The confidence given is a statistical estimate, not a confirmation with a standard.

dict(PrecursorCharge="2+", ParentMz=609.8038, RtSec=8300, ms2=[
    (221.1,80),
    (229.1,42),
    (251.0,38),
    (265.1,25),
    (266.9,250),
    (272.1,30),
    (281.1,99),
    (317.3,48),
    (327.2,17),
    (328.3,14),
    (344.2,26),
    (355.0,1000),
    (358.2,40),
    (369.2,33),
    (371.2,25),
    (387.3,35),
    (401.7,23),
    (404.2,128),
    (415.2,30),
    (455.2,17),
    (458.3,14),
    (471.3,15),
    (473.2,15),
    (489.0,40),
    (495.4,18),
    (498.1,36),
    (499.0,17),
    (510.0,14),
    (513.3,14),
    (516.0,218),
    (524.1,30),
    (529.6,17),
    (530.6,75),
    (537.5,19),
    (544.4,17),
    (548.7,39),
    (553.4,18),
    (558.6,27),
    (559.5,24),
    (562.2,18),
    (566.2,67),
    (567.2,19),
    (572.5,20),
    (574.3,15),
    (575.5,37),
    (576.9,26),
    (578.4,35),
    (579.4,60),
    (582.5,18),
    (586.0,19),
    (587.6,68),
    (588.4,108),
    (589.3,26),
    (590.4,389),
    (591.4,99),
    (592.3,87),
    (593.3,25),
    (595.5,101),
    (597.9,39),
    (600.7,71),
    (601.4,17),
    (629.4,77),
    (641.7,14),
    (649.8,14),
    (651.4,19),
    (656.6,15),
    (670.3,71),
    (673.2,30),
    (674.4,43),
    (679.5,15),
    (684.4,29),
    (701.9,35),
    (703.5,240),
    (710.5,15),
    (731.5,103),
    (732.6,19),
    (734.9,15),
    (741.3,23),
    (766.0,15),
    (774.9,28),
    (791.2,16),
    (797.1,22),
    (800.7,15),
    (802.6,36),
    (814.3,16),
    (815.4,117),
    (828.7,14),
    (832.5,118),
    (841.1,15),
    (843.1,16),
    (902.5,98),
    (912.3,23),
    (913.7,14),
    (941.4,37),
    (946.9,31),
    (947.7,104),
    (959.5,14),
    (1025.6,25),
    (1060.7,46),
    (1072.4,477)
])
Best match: (+43.01)-DLDEIWSGIK
Estimated probability: 0.90
Competing matches: n/a
Mods: carbamylation on the N-terminus
Chemical formula: C54H83N13O19
Calculated mass: 1217.5928 Da
Error: +0.2 ppm
Bond coverage: 8 of 9
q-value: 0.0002
Protein match: Septation ring formation regulator EzrA (ezrA, O34894)
Residues: 171-180
Residues the ladder does not order: G8-I9
Fragment ions: b2 (272.1); y3 (317.3); b3-H2O (369.2); y4 (404.2); b4-H2O (498.1); b4 (516.0); y5 (590.4); y5 13C (591.4); b5 (629.4); y6 (703.5); b6 (815.4); y7 (832.5); b7 (902.5); b8-H2O (941.4); y9 (1060.7); b9 (1072.4)

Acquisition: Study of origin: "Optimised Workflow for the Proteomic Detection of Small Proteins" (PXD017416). In terms of species, the sample is from Bacillus subtilis subsp. subtilis str. 168. Recorded for this sample: strain: 168 trp+; material: cells; extract: Lys-C digest; method: LTQ Orbitrap Elite, CID. Fragmentation was done with CID. MS2 resolution: low (0.5 m/z tolerance).